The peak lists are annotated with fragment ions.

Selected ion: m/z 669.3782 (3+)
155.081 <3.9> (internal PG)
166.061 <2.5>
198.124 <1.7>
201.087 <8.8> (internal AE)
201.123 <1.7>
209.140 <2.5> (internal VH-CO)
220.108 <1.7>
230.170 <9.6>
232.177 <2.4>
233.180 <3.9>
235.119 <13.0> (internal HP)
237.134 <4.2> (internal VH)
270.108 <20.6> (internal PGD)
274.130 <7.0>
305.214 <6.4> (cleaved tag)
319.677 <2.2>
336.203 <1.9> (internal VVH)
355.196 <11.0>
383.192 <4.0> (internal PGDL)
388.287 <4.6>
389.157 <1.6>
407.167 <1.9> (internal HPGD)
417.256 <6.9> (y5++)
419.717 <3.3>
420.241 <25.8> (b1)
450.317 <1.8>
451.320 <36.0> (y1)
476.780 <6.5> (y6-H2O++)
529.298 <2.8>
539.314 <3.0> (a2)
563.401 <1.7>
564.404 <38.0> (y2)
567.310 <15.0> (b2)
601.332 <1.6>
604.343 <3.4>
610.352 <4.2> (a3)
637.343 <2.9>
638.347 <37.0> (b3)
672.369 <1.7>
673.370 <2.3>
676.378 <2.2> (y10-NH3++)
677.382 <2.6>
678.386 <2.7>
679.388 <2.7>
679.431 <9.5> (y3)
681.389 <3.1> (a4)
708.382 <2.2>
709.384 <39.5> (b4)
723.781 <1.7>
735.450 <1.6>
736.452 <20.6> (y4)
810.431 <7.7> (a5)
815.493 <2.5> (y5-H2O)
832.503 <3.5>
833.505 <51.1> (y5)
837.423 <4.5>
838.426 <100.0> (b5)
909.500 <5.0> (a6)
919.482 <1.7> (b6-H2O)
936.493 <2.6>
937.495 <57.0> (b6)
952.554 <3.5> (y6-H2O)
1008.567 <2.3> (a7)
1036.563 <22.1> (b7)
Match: (tmtpro)-DFAAEVVHPGDLK(tmtpro)
Posterior probability: 0.99
Molecular formula: C79[13C]14H146N18[15N]4O26
Monoisotopic mass: 2005.1130 Da
Precursor mass error: -0.1 ppm
Source protein: Tyrosine--tRNA ligase, cytoplasmic (Yars1, Q4KM49)
Position in protein: 298-310
Taxon: Rattus norvegicus
Observed mass: 2005.113 Da
Order not fixed by the main ion series: none

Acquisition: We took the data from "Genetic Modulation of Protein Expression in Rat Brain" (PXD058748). Species sampled: Rattus norvegicus. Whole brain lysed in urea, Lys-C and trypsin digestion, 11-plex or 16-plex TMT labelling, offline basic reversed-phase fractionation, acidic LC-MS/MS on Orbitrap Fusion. Conditions of this sample: material: whole brain. The peptides result from digestion with trypsin. Fragment spectra were generated by HCD and measured on Orbitrap Fusion.